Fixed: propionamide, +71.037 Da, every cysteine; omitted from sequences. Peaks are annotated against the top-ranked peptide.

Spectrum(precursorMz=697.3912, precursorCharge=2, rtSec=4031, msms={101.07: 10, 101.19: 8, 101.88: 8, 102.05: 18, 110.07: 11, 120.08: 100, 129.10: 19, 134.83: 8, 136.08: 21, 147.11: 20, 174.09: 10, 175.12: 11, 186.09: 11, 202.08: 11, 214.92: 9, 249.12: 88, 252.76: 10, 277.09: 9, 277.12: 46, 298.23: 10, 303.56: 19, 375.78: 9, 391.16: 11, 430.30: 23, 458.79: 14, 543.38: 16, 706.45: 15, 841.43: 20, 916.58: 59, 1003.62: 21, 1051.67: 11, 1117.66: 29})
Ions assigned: y1 147.11 | y4 430.30 | y5 543.38 | y6 706.45 | y8 916.58 | y8^2+ 458.79 | y9 1003.62 | y10 1117.66 | b2 277.12 | b3 391.16 | y1-18 129.10 | a2 249.12 | int(NS-28) 174.09 | int(NS) 202.08 | imm E 102.05 | imm F 120.08 | imm Y 136.08
First choice: FENSPLYIGLIK
Conf.: 99%
Chemical formula: C67H104N14O18
Mass error: +1.8 ppm
Share of listed intensity explained: 76%
Backbone bonds with an ion: 7 of 11
Organism: Bos taurus

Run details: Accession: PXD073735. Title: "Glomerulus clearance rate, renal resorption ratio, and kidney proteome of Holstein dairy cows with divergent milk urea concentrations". Source organism: Bos taurus. The digesting enzyme was trypsin. The experiment used Q Exactive HF as its mass spectrometer.